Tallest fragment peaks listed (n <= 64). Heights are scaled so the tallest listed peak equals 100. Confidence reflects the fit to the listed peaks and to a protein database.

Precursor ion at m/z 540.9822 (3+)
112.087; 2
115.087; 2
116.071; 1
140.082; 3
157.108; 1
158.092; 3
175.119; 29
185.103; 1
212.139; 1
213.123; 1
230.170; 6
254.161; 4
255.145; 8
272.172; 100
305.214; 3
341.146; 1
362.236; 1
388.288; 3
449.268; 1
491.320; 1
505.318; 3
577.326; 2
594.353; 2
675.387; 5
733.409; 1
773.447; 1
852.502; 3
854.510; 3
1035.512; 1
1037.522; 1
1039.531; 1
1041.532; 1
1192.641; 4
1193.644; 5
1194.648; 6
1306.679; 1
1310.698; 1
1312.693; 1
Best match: [TMTpro]-GSQK[TMTpro]PQDPR
Estimated confidence: very strong
Other candidates: nothing close
PTMs: a TMTpro tag on the N-terminus and a TMTpro tag on K4; Molecular formula: C57[13C]14H119N17[15N]4O21; Error: +0.4 ppm; Share of listed intensity explained: 76%; From protein: E3 ubiquitin-protein ligase RNF5 (RNF5, Q99942); Residues: 83-91
Fragment ions:
* 112.087 = imm. R-NH3
* 157.108 = y1-H2O
* 158.092 = y1-NH3
* 175.119 = y1
* 254.161 = y2-H2O
* 255.145 = y2-NH3
* 272.172 = y2
* 305.214 = tag ion
* 341.146 = PQD internal
* 362.236 = b1
* 449.268 = b2
* 505.318 = b4^2
* 577.326 = b3
* 675.387 = b7^2
* 773.447 = K[TMTpro]PQD internal

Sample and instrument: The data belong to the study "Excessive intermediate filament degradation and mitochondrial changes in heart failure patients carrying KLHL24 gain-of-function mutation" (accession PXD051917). The sample was sourced from Homo sapiens. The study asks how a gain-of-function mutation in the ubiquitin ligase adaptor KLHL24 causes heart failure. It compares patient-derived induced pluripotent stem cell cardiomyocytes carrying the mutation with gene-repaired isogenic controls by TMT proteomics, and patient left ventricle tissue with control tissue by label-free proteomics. Proteolysis was carried out with trypsin. Which instrument and fragmentation? Orbitrap Exploris 480 and HCD.